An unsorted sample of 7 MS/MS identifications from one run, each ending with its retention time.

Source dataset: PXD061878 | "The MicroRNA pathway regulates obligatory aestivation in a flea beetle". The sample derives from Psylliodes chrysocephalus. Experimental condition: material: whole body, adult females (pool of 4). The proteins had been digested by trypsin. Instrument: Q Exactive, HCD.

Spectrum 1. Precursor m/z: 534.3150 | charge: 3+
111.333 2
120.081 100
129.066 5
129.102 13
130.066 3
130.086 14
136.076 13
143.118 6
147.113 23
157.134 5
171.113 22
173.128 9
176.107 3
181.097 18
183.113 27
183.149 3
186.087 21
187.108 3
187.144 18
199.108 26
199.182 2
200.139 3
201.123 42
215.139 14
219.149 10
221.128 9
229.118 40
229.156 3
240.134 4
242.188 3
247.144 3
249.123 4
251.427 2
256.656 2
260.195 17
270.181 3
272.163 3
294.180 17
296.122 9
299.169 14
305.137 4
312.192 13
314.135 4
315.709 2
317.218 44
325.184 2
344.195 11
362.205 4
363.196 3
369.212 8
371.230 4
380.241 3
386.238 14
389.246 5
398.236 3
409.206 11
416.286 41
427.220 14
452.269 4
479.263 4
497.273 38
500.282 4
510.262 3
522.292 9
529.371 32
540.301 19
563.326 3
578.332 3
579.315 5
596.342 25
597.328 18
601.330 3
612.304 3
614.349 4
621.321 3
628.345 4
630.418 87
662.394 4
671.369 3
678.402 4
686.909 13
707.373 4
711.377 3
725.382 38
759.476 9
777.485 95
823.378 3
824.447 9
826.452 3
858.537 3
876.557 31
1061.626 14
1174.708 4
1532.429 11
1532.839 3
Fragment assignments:
147.113: y1+ +K
260.195: y2+ +L
317.218: y3+ +G
416.286: y4+ +V
529.371: y5+ +I
630.418: y6+ +T
315.709: y6++
777.485: y7+ +F
389.246: y7++
876.557: y8+ +V
1061.626: y10+ +GQ
1174.708: y11+ +L
686.909: y13++ +PT
229.118: b2+ +LD
427.220: b4+ +PT
540.301: b5+ +L
597.328: b6+ +G
725.382: b7+ +Q
824.447: b8+ +V
129.102: y1-H2O+
130.086: y1-NH3+
242.188: y2-H2O+
759.476: y7-H2O+
380.241: y7-H2O++
858.537: y8-H2O+
678.402: y13-NH3++
409.206: b4-H2O+
522.292: b5-H2O+
579.315: b6-H2O+
707.373: b7-H2O+
201.123: a2+
143.118: int LG-CO
171.113: int LG
181.097: int PT-H2O
186.087: int GQ
187.144: int TL-CO
199.108: int PT
215.139: int TL
219.149: int VF-CO
221.128: int FT-CO
247.144: int VF
249.123: int FT
270.181: int IVG
294.180: int PTL-H2O
296.122: int DPT-H2O
299.169: int LGQ
312.192: int PTL
314.135: int DPT
344.195: int FTI-H2O
362.205: int FTI
369.212: int PTLG
371.230: int TIVG
398.236: int LGQV
497.273: int PTLGQ
596.342: int PTLGQV
120.081: immonium F
Likeliest peptide: LDPTLGQVFTIVGLK [0.99]
Elution time: 82.3 minutes

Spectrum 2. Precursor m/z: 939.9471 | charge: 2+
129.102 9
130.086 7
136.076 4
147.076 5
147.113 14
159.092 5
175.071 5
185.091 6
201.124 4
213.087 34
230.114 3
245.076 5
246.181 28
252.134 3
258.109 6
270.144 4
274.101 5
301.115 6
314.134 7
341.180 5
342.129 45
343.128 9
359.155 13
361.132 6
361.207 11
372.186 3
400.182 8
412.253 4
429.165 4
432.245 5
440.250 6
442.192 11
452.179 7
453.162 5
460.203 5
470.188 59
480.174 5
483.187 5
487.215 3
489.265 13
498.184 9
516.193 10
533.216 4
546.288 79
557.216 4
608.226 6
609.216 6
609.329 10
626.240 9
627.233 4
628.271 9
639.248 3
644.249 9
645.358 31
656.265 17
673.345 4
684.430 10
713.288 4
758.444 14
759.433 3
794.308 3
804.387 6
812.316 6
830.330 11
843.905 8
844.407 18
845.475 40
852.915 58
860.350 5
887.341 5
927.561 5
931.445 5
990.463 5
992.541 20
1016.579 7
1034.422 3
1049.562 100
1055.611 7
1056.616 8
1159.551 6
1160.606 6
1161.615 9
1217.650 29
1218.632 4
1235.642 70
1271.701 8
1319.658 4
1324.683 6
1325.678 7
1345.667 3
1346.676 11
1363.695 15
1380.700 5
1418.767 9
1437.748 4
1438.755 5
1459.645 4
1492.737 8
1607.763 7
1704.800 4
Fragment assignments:
147.113: y1+ +K
246.181: y2+ +V
361.207: y3+ +D
432.245: y4+ +A
489.265: y5+ +G
546.288: y6+ +G
645.358: y7+ +V
758.444: y8+ +L
845.475: y9+ +S
992.541: y10+ +F
1049.562: y11+ +G
1235.642: y12+ +W
1363.695: y13+ +Q
1492.737: y14+ +E
1607.763: y15+ +D
804.387: y15++
1704.800: y16+ +P
852.915: y16++
175.071: b2+ +SS
516.193: b5+ +PDE
644.249: b6+ +Q
830.330: b7+ +W
887.341: b8+ +G
1034.422: b9+ +F
129.102: y1-H2O+
130.086: y1-NH3+
1346.676: y13-NH3+
673.345: y13-H2O++
843.905: y16-H2O++
844.407: y16-NH3++
498.184: b5-H2O+
626.240: b6-H2O+
627.233: b6-NH3+
812.316: b7-H2O+
147.076: a2+
931.445: prec-NH3++
185.091: int SP
201.124: int SL
213.087: int PD
230.114: int EQ-CO
245.076: int DE
258.109: int EQ
301.115: int GGAD
342.129: int PDE
470.188: int PDEQ
656.265: int PDEQW
713.288: int PDEQWG
159.092: immonium W
Likeliest peptide: SSPDEQWGFSLVGGADVK [0.99]
Elution time: 63.4 minutes

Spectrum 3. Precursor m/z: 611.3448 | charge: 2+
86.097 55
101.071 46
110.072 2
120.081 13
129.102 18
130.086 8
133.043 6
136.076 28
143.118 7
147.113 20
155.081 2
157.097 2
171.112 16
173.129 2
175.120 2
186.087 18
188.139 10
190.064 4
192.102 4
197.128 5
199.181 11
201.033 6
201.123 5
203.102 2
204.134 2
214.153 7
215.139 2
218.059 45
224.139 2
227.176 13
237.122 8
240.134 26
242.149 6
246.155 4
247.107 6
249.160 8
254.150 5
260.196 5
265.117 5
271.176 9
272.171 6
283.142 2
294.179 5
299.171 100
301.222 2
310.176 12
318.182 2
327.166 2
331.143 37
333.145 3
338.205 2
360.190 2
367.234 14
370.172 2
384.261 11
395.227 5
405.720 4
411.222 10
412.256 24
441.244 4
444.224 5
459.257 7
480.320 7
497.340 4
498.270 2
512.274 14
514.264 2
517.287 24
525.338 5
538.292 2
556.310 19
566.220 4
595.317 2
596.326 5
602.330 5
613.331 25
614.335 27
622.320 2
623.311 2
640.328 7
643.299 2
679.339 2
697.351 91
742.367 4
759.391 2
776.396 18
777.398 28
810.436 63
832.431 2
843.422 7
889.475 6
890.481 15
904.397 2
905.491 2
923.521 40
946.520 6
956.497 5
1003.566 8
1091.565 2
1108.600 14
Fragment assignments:
147.113: y1+ +K
310.176: y2+ +Y
411.222: y3+ +T
512.274: y4+ +T
640.328: y5+ +Q
697.351: y6+ +G
810.436: y7+ +L
405.720: y7++
923.521: y8+ +L
1108.600: y10+ +GQ
171.112: b2+ +LG
299.171: b3+ +Q
412.256: b4+ +L
525.338: b5+ +L
129.102: y1-H2O+
130.086: y1-NH3+
622.320: y5-H2O+
679.339: y6-H2O+
517.287: y9-H2O++
1091.565: y10-NH3+
395.227: b4-NH3+
143.118: a2+
271.176: a3+
384.261: a4+
186.087: int GQ
199.181: int LL-CO
203.102: int TT
214.153: int QL-CO
227.176: int LL
237.122: int TY-CO
242.149: int QL
247.107: int TY-H2O
265.117: int TY
86.097: immonium L/I
101.071: immonium Q
136.076: immonium Y
Likeliest peptide: LGQLLGQTTYK [0.99]
Elution time: 31.5 minutes

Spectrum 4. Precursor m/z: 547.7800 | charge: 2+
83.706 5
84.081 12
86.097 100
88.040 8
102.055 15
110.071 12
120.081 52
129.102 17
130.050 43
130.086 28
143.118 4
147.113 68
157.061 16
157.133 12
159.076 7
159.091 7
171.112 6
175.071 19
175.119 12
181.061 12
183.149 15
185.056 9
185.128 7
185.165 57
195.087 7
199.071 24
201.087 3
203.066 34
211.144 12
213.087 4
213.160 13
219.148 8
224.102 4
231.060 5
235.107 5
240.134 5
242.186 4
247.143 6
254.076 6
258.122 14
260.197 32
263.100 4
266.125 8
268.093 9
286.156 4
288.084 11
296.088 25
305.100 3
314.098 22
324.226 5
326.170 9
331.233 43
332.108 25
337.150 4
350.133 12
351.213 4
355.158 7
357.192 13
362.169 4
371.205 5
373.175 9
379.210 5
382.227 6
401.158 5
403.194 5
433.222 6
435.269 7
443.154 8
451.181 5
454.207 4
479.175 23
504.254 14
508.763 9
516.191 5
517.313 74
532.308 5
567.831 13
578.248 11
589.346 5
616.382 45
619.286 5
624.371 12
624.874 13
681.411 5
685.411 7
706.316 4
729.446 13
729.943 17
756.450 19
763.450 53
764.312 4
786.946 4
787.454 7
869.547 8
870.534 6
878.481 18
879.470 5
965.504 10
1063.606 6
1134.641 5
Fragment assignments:
147.113: y1+ +K
260.197: y2+ +I
331.233: y3+ +A
517.313: y4+ +W
616.382: y5+ +V
763.450: y6+ +F
382.227: y6++
878.481: y7+ +D
965.504: y8+ +S
130.050: b1+ +[+42.0106]-S
332.108: b3+ +SD
479.175: b4+ +F
578.248: b5+ +V
129.102: y1-H2O+
130.086: y1-NH3+
242.186: y2-H2O+
199.071: b2-H2O+
314.098: b3-H2O+
102.055: a1+
451.181: a4+
157.133: int AI-CO
175.071: int SD-CO
185.056: int SD-H2O
185.128: int AI
203.066: int SD
219.148: int FV-CO
235.107: int DF-CO
247.143: int FV
258.122: int WA
263.100: int DF
286.156: int VW
350.133: int SDF
357.192: int VWA
362.169: int DFV
371.205: int WAI
433.222: int FVW
84.081: immonium K-NH3
86.097: immonium L/I
88.040: immonium D
120.081: immonium F
159.091: immonium W
Likeliest peptide: [+42.0106]-SSDFVWAIK [0.99]
Elution time: 75.0 minutes

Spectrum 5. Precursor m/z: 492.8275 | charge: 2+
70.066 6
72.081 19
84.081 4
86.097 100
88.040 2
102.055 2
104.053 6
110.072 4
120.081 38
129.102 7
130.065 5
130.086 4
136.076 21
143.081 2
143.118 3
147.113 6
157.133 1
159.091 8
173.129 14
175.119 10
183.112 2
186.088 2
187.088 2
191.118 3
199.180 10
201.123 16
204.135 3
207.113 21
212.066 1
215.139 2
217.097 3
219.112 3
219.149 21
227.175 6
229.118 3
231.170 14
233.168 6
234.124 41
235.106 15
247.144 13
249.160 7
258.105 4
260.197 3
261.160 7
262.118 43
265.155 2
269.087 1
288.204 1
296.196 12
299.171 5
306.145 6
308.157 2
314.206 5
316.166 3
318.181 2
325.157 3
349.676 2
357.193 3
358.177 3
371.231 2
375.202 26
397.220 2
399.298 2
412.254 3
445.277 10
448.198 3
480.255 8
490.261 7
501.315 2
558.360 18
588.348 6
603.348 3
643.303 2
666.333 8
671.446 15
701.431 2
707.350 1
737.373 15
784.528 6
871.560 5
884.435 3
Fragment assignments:
147.113: y1+ +K
260.197: y2+ +I
445.277: y4+ +GQ
558.360: y5+ +I
671.446: y6+ +I
784.528: y7+ +I
871.560: y8+ +S
201.123: b2+ +LS
314.206: b3+ +I
129.102: y1-H2O+
130.086: y1-NH3+
371.231: y3-NH3+
183.112: b2-H2O+
296.196: b3-H2O+
173.129: a2+
299.171: int IGQ
412.254: int IIGQ
84.081: immonium K-NH3
86.097: immonium L/I
Likeliest peptide: LSIIIGQIK [0.99]
Likely interfering peptide: VFAWGTFR, 2+, precursor 492.26. Ions: y1+ 175.119, b2+ 247.144, b3+ 318.181, y4+ 480.255, y5+ 666.333, y6+ 737.373, y7+ 884.435
Elution time: 48.1 minutes

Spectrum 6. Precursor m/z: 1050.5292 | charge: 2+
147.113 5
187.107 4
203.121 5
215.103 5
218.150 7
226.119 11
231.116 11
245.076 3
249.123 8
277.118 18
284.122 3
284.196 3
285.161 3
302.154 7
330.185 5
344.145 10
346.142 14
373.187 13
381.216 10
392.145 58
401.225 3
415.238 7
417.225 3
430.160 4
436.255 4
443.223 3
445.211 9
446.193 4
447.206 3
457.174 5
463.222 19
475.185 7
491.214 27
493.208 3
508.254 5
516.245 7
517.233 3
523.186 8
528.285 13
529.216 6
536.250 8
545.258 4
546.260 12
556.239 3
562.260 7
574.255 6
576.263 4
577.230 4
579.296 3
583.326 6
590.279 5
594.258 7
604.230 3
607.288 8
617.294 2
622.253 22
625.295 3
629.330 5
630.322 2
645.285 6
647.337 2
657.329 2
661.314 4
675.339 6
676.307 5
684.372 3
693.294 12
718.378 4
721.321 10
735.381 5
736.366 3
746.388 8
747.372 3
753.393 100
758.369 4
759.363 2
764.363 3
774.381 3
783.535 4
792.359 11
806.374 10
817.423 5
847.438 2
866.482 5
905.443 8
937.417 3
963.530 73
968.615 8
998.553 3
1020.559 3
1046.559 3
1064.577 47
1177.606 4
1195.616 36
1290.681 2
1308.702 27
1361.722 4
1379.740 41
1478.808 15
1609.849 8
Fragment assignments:
147.113: y1+ +K
218.150: y2+ +A
381.216: y3+ +Y
528.285: y4+ +F
753.393: y6+ +PQ
866.482: y7+ +L
963.530: y8+ +P
1064.577: y9+ +T
1195.616: y10+ +M
1308.702: y11+ +L
1379.740: y12+ +A
1478.808: y13+ +V
1609.849: y14+ +M
277.118: b2+ +FE
392.145: b3+ +D
491.214: b4+ +V
622.253: b5+ +M
721.321: b6+ +V
792.359: b7+ +A
905.443: b8+ +L
736.366: y6-NH3+
1046.559: y9-H2O+
1177.606: y10-H2O+
1290.681: y11-H2O+
1361.722: y12-H2O+
249.123: a2+
463.222: a4+
594.258: a5+
764.363: a7+
187.107: int DV-CO
203.121: int VM-CO
215.103: int DV
226.119: int PQ
231.116: int VM
245.076: int ED
284.196: int VAL
302.154: int MVA
330.185: int VMV
344.145: int EDV
346.142: int DVM
373.187: int PQF
401.225: int VMVA
415.238: int MVAL
436.255: int PLPQ
445.211: int DVMV
475.185: int EDVM
536.250: int PQFY
583.326: int PLPQF
607.288: int PQFYA
746.388: int PLPQFY
Likeliest peptide: FEDVMVALMTPLPQFYAK [0.99]
Elution time: 85.5 minutes

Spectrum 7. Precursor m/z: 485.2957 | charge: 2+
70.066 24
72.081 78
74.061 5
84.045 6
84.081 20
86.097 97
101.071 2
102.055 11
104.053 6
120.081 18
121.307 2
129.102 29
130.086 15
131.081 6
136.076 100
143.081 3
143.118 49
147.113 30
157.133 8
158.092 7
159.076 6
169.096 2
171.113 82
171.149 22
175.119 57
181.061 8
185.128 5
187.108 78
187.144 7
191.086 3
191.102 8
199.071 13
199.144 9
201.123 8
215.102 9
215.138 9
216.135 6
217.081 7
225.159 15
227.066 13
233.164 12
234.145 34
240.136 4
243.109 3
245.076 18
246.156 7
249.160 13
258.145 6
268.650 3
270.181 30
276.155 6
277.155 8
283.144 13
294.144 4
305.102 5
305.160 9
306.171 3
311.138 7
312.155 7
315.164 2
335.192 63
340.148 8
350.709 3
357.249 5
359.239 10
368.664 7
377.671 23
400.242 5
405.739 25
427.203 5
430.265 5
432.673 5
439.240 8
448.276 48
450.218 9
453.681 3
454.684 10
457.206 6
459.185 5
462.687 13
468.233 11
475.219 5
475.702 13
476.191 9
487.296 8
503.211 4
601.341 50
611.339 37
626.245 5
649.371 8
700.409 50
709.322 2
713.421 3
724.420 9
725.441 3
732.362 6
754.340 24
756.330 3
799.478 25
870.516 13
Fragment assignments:
175.119: y1+ +R
246.156: y2+ +A
359.239: y3+ +L
487.296: y4+ +Q
601.341: y5+ +N
700.409: y6+ +V
350.709: y6++
799.478: y7+ +V
400.242: y7++
870.516: y8+ +A
171.113: b2+ +VA
270.181: b3+ +V
158.092: y1-NH3+
143.118: a2+
72.081: immonium V
84.045: immonium Q-NH3
86.097: immonium L/I
101.071: immonium Q
Likeliest peptide: VAVVNQLAR [0.99]
Elution time: 24.4 minutes